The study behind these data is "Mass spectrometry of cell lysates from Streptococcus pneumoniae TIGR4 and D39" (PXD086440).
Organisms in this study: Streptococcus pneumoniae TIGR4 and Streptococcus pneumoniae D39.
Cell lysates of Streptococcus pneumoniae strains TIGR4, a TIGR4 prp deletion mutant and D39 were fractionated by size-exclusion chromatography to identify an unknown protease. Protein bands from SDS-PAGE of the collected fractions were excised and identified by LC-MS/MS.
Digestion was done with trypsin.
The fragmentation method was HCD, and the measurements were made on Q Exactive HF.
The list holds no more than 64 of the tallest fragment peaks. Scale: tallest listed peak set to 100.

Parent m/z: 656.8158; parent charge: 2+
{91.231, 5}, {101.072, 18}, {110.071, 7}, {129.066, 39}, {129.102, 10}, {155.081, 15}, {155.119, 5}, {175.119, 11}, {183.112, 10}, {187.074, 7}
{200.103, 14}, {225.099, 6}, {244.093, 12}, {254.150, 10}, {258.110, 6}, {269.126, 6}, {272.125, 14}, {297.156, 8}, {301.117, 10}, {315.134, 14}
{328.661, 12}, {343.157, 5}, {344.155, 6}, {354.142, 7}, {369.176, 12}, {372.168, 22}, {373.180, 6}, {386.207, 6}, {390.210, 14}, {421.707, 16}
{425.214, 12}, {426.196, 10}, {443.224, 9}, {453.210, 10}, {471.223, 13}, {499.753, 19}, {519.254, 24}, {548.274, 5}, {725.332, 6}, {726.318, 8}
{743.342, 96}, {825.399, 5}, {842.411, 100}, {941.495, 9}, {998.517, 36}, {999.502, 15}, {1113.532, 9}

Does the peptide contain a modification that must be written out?
Yes, the following: deamidation on N4.

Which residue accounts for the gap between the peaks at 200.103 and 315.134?
Difference 115.031, in line with asparagine (N) with deamidation (residue mass 115.027).

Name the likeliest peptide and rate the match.
- GAAN(+0.98)GVVSHENTR (confidence 0.99)

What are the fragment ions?
101.07 [a(2)], 110.07 [imm H], 129.07 [b(2)], 175.12 [y(1)], 200.10 [b(3)], 225.10 [int(SH)], 244.09 [int(EN)], 258.11 [int(AAN(+0.98))], 272.13 [int(N(+0.98)GV)], 315.13 [b(4)], 354.14 [b(5)-18], 372.17 [y(6)^2], 373.18 [y(3)-17], 390.21 [y(3)], 421.71 [y(7)^2], 443.22 [a(6)], 453.21 [b(6)-18], 471.22 [b(6)], 499.75 [y(9)^2], 519.25 [y(4)], 725.33 [y(6)-18], 726.32 [y(6)-17], 743.34 [y(6)], 825.40 [y(7)-17], 842.41 [y(7)], 941.50 [y(8)], 998.52 [y(9)], 1113.53 [y(10)]

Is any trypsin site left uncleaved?
None.